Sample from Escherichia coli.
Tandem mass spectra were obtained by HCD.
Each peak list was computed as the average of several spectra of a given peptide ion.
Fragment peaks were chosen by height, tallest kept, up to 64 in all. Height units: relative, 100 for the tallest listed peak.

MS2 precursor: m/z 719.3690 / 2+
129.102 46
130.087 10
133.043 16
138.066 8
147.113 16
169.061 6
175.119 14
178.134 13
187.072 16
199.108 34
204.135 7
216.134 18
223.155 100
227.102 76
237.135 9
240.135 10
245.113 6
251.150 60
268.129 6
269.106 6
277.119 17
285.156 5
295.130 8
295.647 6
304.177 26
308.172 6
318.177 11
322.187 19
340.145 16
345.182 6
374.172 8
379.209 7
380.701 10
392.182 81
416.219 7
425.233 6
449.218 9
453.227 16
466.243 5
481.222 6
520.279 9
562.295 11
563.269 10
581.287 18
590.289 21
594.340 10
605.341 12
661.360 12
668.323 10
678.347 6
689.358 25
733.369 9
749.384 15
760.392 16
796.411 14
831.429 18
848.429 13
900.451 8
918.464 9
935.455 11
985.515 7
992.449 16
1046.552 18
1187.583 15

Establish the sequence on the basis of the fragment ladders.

A precursor at m/z 719.3690 with charge 2+ means a neutral mass of 1436.723 Da.

Stepping through the y ions from the C-terminus, beginning from water plus a proton (19.018):
y2 295.130: +276.112 = a gap that could be E + F
y3 392.182: +97.052 = P
y4 520.279: +128.097 = K
y6 678.347: +158.068 = a gap that could be A + S, or G + T
y7 749.384: +71.037 = A
y9 985.515: +236.131 = a gap that could be H + V
y11 1187.583: +202.068 = a gap that could be A + M, or C + V, or D + S
Spacing between the final y ion and MH+: 250.15 = a gap that could be H + L/I

The b series is read from the N-terminus and starts from a proton (1.007):
b2 251.150: +250.143 = a gap that could be H + L/I
b3 322.187: +71.037 = A
b4 453.227: +131.040 = M
b5 590.289: +137.062 = H
b6 689.358: +99.069 = V
b7 760.392: +71.034 = A
b8 831.429: +71.037 = A
b9 918.464: +87.035 = S
b10 1046.552: +128.088 = K
Delta mass, final b ion to full peptide (MH+ minus water): 373.17 = a stretch that the mass alone does not identify

Sequence with mass gaps: <gap 250.143>AMHVAASKP<gap 276.112>.

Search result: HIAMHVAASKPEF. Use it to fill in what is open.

250.143: HI, 250.143 by calculation
276.112: EF, 276.111 by calculation
Its calculated mass is 1436.723 Da, and the precursor gives 1436.723.

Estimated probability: 99%
Marked peaks:
- a2, 223.16
- y3, 392.18
- PE internal, 227.10
- b2, 251.15
- PE-CO internal, 199.11
- b3-H2O, 304.18
- b6, 689.36
- b5, 590.29
- b3, 322.19
- b8, 831.43
- b10, 1046.55
- SK internal, 216.13
- y2-H2O, 277.12
- b7, 760.39
- AMH internal, 340.15
- b4, 453.23
- y11, 1187.58
- y7, 749.38
- a6, 661.36
- a5, 562.30
- b7^2+, 380.70
- y4, 520.28
- b9, 918.46
- HV internal, 237.14
- y2, 295.13
- y3-H2O, 374.17
- b9-H2O, 900.45
- b8^2+, 416.22
- y9, 985.52
- HVAA internal, 379.21
- y6, 678.35
- a4, 425.23
- HVA internal, 308.17
- b6^2+, 345.18
- MH internal, 269.11